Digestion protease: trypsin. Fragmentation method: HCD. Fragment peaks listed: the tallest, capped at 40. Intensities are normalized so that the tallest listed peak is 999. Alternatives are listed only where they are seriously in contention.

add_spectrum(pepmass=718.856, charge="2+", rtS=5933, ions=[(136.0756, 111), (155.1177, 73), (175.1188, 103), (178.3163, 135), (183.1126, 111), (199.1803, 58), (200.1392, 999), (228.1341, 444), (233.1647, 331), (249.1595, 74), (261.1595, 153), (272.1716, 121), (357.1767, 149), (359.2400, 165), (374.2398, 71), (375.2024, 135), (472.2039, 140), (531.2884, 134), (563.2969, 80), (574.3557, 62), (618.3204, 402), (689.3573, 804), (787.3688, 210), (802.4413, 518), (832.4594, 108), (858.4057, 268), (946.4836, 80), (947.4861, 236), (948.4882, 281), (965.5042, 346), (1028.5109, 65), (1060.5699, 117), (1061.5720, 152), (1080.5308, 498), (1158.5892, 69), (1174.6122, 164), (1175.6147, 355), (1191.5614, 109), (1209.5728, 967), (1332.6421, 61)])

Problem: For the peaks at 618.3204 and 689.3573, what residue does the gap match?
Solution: The match is alanine (A): gap 71.0369, residue mass 71.0371.

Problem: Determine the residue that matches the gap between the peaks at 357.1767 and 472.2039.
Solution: Measured gap 115.0272 versus residue mass 115.0269: a match to aspartate (D).

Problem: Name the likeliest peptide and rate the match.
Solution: NIEDYLASGDALR
Confidence: 99%
Competing matches: nothing close

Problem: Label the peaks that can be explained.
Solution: 175.1188 is y_1 | 359.2400 is y_3 | 531.2884 is y_5 | 618.3204 is y_6 | 689.3573 is y_7 | 802.4413 is y_8 | 965.5042 is y_9 | 1080.5308 is y_10 | 1209.5728 is y_11 | 228.1341 is b_2 | 357.1767 is b_3 | 472.2039 is b_4 | 947.4861 is y_9-H2O | 1191.5614 is y_11-H2O | 200.1392 is a_2 | 136.0756 is immonium Y | 948.4882 is y_9-H2O iso1
Apparently also in the isolation window: FLNLDEQSLNIK [z=2] - 261.1595 is b_2 | 374.2398 is y_3 | 375.2024 is b_3 | 574.3557 is y_5 | 946.4836 is y_8